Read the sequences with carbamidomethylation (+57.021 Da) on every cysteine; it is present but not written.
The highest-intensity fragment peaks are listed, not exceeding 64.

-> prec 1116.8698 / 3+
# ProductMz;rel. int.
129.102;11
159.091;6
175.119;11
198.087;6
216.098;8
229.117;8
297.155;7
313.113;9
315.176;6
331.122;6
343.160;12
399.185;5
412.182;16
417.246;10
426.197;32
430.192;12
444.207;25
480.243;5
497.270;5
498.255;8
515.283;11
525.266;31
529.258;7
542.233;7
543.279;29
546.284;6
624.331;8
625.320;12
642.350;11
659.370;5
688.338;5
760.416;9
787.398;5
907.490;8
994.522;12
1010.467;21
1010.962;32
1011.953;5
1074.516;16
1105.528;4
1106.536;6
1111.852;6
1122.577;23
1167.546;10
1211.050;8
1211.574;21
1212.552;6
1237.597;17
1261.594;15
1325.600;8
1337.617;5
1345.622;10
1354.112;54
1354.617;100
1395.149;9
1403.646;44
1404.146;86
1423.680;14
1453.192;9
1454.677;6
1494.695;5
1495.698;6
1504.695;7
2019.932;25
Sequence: LDNTVVGQTSWKPCGPNAWDQSFTLELER
Certainty: very strong
Alternatives: nothing close
Modifications: only the fixed ones; Calculated monoisotopic mass: 3347.5881 Da; Protein match: Serine/threonine-protein kinase N1 (PKN1, Q16512); Measured neutral mass: 3347.588 Da; Residues whose order the peaks leave open: L1-D2, P13-N17, L27-E28
Assigned peaks: 175.119 y1; 417.246 y3; 546.284 y4; 659.370 y5; 760.416 y6; 907.490 y7; 994.522 y8; 1122.577 y9; 1237.597 y10; 1423.680 y11; 1494.695 y12; 2019.932 y17; 1010.467 y17++; 1074.516 y18++; 1167.546 y19++; 1211.050 y20++; 1261.594 y21++; 1325.600 y22++; 1354.112 y23++; 1403.646 y24++; 1453.192 y25++; 229.117 b2; 343.160 b3; 444.207 b4; 543.279 b5; 642.350 b6; 1345.622 b24++; 529.258 y4-NH3; 1395.149 y24-NH3++; 426.197 b4-H2O; 525.266 b5-H2O; 624.331 b6-H2O; 625.320 b6-NH3; 1212.552 b22-H2O++; 515.283 a5; 198.087 NT-H2O internal; 216.098 NT internal; 313.113 DNT-H2O internal; 331.122 DNT internal; 430.192 DNTV internal; 159.091 imm(W); 1010.962 y17++ M+1; 1354.617 y23++ M+1; 1404.146 y24++ M+1; 1495.698 y12 M+1

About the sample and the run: Biological source: Homo sapiens. Recorded for this sample: extract: whole proteome; method: triplex SILAC (light/medium/heavy), basic reversed-phase fractionation, Q Exactive; silac mix: light lenalidomide 1 uM, medium lenalidomide 10 uM, heavy DMSO; fraction: 15. Proteins were subjected to digestion with trypsin. For these spectra the fragmentation method was HCD.